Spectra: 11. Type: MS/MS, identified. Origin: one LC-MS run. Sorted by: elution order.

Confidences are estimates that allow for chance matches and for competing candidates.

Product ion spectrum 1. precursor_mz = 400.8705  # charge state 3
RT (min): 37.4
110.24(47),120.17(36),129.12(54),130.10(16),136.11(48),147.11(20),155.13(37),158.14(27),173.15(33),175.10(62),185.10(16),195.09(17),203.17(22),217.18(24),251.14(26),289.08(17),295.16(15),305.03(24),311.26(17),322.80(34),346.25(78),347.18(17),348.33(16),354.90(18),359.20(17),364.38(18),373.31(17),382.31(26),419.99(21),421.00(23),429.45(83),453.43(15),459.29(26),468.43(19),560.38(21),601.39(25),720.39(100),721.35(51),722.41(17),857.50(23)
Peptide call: VMLHGCTIGNR 90%
Peaks accounted for: 175.10 = y(1); 289.08 = y(2); 346.25 = y(3); 459.29 = y(4); 560.38 = y(5); 720.39 = y(7); 857.50 = y(8); 429.45 = y(8) 2+; 158.14 = y(1)-NH3; 203.17 = a(2); 110.24 = imm. H; 721.35 = y(7) 13C

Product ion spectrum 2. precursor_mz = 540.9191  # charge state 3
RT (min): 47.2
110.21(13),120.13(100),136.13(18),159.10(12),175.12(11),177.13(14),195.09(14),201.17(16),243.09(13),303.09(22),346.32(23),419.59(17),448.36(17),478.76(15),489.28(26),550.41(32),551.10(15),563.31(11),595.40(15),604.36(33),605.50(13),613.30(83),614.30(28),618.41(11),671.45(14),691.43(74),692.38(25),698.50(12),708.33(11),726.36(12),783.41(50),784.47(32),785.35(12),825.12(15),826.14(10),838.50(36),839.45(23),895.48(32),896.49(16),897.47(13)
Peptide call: HGLCSDLGFSDADRK 90%
Peaks accounted for: 489.28 = y(4); 604.36 = y(5); 691.43 = y(6); 346.32 = y(6) 2+; 838.50 = y(7); 895.48 = y(8); 448.36 = y(8) 2+; 195.09 = b(2); 613.30 = b(6); 726.36 = b(7); 783.41 = b(8); 177.13 = b(2)-H2O; 708.33 = b(7)-H2O; 110.21 = imm. H; 120.13 = imm. F; 605.50 = y(5) 13C; 614.30 = b(6) 13C; 692.38 = y(6) 13C; 784.47 = b(8) 13C; 839.45 = y(7) 13C; 896.49 = y(8) 13C

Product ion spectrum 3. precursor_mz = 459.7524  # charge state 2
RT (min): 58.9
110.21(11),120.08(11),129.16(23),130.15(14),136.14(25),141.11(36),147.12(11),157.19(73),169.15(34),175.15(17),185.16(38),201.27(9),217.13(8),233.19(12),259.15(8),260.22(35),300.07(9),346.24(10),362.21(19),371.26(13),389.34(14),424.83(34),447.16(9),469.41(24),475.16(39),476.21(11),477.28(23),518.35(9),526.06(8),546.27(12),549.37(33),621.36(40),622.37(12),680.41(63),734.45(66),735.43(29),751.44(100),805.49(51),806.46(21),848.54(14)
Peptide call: LALCEEIK 90%
Peaks accounted for: 147.12 = y(1); 260.22 = y(2); 389.34 = y(3); 518.35 = y(4); 621.36 = y(5); 734.45 = y(6); 805.49 = y(7); 185.16 = b(2); 129.16 = y(1)-H2O; 371.26 = y(3)-H2O; 157.19 = a(2); 622.37 = y(5) 13C; 735.43 = y(6) 13C; 806.46 = y(7) 13C

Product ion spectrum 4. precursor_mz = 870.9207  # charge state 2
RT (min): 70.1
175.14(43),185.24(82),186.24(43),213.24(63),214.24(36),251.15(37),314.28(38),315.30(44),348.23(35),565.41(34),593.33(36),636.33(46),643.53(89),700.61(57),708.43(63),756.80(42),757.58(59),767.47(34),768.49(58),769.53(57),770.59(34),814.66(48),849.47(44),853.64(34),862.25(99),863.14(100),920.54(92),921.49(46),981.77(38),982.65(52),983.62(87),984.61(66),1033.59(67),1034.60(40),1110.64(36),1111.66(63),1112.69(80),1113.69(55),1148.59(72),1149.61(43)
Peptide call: IDINHDIANVTEQCR 90%
Peaks accounted for: 175.14 = y(1); 636.33 = y(5); 849.47 = y(7); 920.54 = y(8); 1033.59 = y(9); 1148.59 = y(10); 643.53 = y(11) 2+; 700.61 = y(12) 2+; 814.66 = y(14) 2+; 593.33 = b(5); 708.43 = b(6); 314.28 = a(3); 565.41 = a(5); 862.25 = prec-H2O 2+; 921.49 = y(8) 13C; 1034.60 = y(9) 13C; 1149.61 = y(10) 13C

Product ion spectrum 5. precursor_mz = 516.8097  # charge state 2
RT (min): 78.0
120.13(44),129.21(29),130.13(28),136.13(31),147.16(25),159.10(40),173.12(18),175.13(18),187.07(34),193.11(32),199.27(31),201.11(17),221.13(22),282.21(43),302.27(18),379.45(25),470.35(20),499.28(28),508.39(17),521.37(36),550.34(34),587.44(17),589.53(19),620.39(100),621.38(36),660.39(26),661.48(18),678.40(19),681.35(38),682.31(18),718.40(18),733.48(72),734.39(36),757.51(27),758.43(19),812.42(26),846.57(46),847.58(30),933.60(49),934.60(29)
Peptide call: VSLIVCSALK 90%
Peaks accounted for: 147.16 = y(1); 521.37 = y(5); 620.39 = y(6); 733.48 = y(7); 846.57 = y(8); 933.60 = y(9); 187.07 = b(2); 129.21 = y(1)-H2O; 282.21 = b(3)-H2O; 159.10 = a(2); 587.44 = a(6); 621.38 = y(6) 13C; 734.39 = y(7) 13C; 847.58 = y(8) 13C; 934.60 = y(9) 13C

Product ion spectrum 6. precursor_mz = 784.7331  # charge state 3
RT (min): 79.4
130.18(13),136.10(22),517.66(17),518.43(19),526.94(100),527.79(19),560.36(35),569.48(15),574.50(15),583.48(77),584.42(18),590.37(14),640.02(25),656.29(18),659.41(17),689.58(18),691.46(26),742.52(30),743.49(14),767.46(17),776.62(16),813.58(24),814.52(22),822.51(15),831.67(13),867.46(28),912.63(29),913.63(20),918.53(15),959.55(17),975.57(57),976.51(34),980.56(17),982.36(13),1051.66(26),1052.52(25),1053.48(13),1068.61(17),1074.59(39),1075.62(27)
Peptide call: RHNNQGESELIVGNLTLNMGR 90%
Peaks accounted for: 590.37 = y(5); 691.46 = y(6); 918.53 = y(8); 975.57 = y(9); 1074.59 = y(10); 526.94 = b(9) 2+; 583.48 = b(10) 2+; 640.02 = b(11) 2+; 689.58 = b(12) 2+; 831.67 = b(15) 2+; 574.50 = b(10)-H2O 2+; 822.51 = b(15)-H2O 2+; 976.51 = y(9) 13C; 1075.62 = y(10) 13C

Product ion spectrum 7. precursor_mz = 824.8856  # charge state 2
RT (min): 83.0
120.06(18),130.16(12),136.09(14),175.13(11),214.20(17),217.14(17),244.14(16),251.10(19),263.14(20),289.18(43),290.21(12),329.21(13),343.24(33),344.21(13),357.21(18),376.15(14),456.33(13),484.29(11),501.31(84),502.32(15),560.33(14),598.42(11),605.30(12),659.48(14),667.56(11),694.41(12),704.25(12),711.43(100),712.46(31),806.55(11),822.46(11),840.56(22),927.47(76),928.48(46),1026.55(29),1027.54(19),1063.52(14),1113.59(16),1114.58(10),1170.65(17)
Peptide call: FDICGSVSEPIPDNR 90%
Peaks accounted for: 175.13 = y(1); 289.18 = y(2); 501.31 = y(4); 711.43 = y(6); 840.56 = y(7); 927.47 = y(8); 1026.55 = y(9); 1113.59 = y(10); 1170.65 = y(11); 263.14 = b(2); 376.15 = b(3); 484.29 = y(4)-NH3; 822.46 = y(7)-H2O; 605.30 = b(6)-H2O; 704.25 = b(7)-H2O; 502.32 = y(4) 13C; 712.46 = y(6) 13C; 928.48 = y(8) 13C; 1027.54 = y(9) 13C; 1114.58 = y(10) 13C

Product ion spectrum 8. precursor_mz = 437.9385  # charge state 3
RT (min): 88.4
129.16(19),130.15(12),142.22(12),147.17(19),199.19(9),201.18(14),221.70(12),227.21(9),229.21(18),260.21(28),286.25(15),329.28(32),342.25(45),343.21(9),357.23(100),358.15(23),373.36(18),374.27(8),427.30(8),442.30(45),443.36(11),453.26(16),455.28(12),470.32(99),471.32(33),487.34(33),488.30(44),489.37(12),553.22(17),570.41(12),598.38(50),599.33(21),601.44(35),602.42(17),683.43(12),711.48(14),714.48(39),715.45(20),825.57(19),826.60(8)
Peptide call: REAIQLLDILK 99%
Peaks accounted for: 147.17 = y(1); 260.21 = y(2); 373.36 = y(3); 488.30 = y(4); 601.44 = y(5); 714.48 = y(6); 286.25 = b(2); 357.23 = b(3); 598.38 = b(5); 711.48 = b(6); 825.57 = y(7)-NH3; 453.26 = b(4)-NH3; 329.28 = a(3); 442.30 = a(4); 129.16 = a(1) or y(1)-H2O; 470.32 = b(4) or b(8) 2+; 358.15 = b(3) 13C; 489.37 = y(4) 13C; 599.33 = b(5) 13C; 602.42 = y(5) 13C; 715.45 = y(6) 13C; 826.60 = y(7)-NH3 13C

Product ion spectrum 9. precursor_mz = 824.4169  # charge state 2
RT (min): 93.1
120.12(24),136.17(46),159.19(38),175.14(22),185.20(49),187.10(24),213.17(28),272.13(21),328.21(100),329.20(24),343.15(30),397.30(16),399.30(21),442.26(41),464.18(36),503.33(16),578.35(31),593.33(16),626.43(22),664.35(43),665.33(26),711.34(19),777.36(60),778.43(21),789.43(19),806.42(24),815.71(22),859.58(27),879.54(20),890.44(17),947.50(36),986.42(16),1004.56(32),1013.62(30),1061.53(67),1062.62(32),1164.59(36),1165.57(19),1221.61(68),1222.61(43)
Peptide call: VLDVGCGGGILAESMAR 90%
Peaks accounted for: 175.14 = y(1); 464.18 = y(4); 593.33 = y(5); 664.35 = y(6); 777.36 = y(7); 890.44 = y(8); 947.50 = y(9); 1004.56 = y(10); 1061.53 = y(11); 1164.59 = y(12); 1221.61 = y(13); 213.17 = b(2); 328.21 = b(3); 626.43 = b(7)-H2O; 185.20 = a(2); 399.30 = a(4); 815.71 = prec-H2O 2+; 778.43 = y(7) 13C; 1062.62 = y(11) 13C; 1165.57 = y(12) 13C; 1222.61 = y(13) 13C

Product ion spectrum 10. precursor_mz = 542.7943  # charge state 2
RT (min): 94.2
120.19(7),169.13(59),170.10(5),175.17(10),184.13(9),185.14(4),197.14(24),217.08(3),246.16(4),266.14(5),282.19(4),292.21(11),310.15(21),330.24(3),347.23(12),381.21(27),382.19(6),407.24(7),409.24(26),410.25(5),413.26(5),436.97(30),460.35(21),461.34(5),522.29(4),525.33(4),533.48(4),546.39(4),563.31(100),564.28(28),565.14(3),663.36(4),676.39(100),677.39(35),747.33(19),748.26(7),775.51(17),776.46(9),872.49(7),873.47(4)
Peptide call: [-17.0265]-QTPVICLTAR 90%
Peaks accounted for: 175.17 = y(1); 246.16 = y(2); 347.23 = y(3); 460.35 = y(4); 563.31 = y(5); 676.39 = y(6); 775.51 = y(7); 872.49 = y(8); 436.97 = y(8) 2+; 310.15 = b(3); 409.24 = b(4); 522.29 = b(5); 330.24 = y(3)-NH3; 546.39 = y(5)-NH3; 292.21 = b(3)-H2O; 381.21 = a(4); 410.25 = b(4) 13C; 461.34 = y(4) 13C; 564.28 = y(5) 13C; 677.39 = y(6) 13C; 776.46 = y(7) 13C; 873.47 = y(8) 13C

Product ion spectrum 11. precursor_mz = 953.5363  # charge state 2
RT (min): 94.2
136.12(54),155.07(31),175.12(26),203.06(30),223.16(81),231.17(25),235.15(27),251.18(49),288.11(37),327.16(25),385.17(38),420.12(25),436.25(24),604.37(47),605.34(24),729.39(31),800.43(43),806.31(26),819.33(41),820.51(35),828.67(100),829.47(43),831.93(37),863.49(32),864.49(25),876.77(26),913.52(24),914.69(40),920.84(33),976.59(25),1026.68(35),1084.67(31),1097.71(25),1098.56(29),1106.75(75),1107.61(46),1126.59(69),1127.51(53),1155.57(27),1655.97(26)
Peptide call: HIPGFSQILLAGNLAQAR 90%
Peaks accounted for: 175.12 = y(1); 729.39 = y(7); 800.43 = y(8); 913.52 = y(9); 1026.68 = y(10); 1655.97 = y(16); 828.67 = y(16) 2+; 251.18 = b(2); 1106.75 = b(10); 863.49 = b(8)-NH3; 976.59 = b(9)-NH3; 223.16 = a(2); 1107.61 = b(10) 13C

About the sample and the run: Enzyme: trypsin. The measurements used Orbitrap Fusion as the mass spectrometer and HCD for fragmentation. Expect fragment mass errors of up to 0.5 m/z.